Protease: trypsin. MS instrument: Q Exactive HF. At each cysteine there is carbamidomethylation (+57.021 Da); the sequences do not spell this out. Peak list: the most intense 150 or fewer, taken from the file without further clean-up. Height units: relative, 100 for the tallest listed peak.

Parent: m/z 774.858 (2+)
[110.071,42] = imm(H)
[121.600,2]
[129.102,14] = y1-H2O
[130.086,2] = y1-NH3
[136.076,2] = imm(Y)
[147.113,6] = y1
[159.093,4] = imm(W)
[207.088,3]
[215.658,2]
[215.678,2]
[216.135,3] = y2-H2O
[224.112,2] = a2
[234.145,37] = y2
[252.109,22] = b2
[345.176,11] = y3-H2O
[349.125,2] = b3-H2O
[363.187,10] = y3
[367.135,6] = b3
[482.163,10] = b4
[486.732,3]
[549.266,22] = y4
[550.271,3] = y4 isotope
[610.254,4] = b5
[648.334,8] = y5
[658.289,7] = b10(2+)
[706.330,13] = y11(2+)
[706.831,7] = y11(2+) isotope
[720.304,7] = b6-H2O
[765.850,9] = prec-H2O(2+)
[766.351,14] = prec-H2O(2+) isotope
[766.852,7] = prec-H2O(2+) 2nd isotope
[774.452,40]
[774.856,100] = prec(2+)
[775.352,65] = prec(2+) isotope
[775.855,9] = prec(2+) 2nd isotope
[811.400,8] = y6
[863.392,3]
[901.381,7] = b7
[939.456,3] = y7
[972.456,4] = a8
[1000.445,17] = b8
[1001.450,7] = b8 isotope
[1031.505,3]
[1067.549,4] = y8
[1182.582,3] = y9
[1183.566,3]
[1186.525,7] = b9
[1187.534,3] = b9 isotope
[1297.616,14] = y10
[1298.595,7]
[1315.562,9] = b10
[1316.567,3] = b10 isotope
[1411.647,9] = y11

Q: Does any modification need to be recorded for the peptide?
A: No, none.

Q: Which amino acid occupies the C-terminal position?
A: K, lysine.

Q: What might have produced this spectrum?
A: HNDDKQYVWESK
Confidence: very high, 99%
Could also be: none in contention

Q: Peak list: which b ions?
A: b2, b3, b4, b5, b7, b8, b9 and b10.